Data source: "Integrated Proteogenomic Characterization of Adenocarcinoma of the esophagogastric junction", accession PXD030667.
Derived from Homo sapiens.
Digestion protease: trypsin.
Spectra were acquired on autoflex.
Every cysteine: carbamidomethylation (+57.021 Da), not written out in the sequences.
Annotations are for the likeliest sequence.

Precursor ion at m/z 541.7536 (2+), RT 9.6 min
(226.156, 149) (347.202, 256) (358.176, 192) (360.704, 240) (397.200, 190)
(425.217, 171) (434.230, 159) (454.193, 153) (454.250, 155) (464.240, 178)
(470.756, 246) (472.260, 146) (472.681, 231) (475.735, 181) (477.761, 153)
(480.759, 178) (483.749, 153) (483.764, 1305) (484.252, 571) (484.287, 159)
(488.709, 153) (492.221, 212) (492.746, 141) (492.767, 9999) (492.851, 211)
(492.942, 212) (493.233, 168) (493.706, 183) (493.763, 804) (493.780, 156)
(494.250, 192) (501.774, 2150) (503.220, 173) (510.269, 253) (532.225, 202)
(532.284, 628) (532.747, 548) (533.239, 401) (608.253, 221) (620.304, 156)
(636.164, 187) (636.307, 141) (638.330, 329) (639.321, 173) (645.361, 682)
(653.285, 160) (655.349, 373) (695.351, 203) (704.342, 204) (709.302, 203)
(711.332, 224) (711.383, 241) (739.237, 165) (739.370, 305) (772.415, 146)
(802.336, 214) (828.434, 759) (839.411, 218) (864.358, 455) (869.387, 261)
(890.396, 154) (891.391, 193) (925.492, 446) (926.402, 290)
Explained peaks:
347.202 → y3 +TAR
532.284 → y5 +GQ
645.361 → y6 +L
869.387 → y8 +GS[Phospho]
926.402 → y9 +G
608.253 → b6
828.434 → y9-98
510.269 → b6-98
638.330 → b7-98
890.396 → b9-18
492.767 → parent-98^2+
532.747 → parent-18^2+
533.239 → parent-17^2+
Possible peptides:
1. RGGS[Phospho]LGQTAR | very high
Modified residues: phosphorylation on S4 | Calculated mass: 1081.5030 Da | Backbone bonds with an ion: 6 of 9 | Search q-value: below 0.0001 | Organism: Homo sapiens | Precursor neutral mass: 1081.493 Da | Residues the ladder does not order: G3-S4, T8-R10